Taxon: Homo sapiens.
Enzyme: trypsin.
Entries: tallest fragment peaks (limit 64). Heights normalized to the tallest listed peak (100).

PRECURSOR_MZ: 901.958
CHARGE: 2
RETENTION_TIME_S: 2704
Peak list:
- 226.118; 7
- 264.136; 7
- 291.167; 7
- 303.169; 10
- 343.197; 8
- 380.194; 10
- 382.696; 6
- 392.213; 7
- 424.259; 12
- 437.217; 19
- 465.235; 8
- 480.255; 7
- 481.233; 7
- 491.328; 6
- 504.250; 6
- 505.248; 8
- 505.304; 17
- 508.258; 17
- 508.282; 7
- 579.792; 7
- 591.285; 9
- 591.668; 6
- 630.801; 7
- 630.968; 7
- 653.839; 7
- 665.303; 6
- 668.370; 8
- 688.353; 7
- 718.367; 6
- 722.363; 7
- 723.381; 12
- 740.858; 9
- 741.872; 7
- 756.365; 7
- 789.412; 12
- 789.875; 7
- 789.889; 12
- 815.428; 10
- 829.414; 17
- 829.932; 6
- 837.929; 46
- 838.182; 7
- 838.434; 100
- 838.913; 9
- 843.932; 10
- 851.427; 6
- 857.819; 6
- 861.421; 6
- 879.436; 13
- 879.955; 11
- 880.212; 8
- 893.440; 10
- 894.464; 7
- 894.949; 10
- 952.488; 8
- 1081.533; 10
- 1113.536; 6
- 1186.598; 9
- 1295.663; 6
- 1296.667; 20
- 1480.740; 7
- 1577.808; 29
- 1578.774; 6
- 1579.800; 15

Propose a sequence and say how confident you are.
(cam)-APPNATLEHFYLTSGK
Est. probability: 0.90

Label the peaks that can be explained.
b2 (226.118), y3 (291.167), internal LEH (380.194), y4 (392.213), b4 (437.217), internal YLTS (465.235), a5 (480.255), y5 (505.304), b5 (508.258), b6-18 (591.285), y6 (668.370), y14^2+ (789.412), y7 (815.428), y15-17^2+ (829.414), y15^2+ (837.929), b8 (851.427), prec-17^2+ (893.440), y8 (952.488), y9 (1081.533), y11 (1295.663), y13 (1480.740), y14 (1577.808)

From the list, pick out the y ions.
y3, y4, y5, y6, y7, y8, y9, y11, y13, y14 and y15.

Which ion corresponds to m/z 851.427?
Peak at m/z 851.427, assigned b8: the first 8 residues (APPNATLE), charge 1+.

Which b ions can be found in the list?
b2, b4, b5 and b8.

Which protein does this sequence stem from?
Ceramide synthase 2 (CERS2, Q96G23), residues 78 to 93.